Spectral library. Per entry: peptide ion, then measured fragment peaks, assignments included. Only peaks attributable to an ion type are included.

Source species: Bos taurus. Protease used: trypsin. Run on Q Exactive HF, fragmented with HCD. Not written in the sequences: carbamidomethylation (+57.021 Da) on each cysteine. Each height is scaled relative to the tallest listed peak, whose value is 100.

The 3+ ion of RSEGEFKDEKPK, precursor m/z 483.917
    120.080	31 imm. F
    129.102	100 y1-H2O
    226.158	29 y2-H2O
    244.139	15 b2
    244.165	51 y2
    430.209	25 b4
    446.255	13 y7++
    475.224	24 b8++
    478.249	25 p-NH3+++
    531.255	23 a5
    559.246	83 b5
    594.793	10 b10-H2O++
    603.794	18 b10++
    604.290	20 b10++ iso1
    616.330	34 y5
    678.326	23 a6
    706.321	34 b6
    744.429	17 y6
    834.401	11 b7
    949.426	10 b8
Assignment confidence: 0.99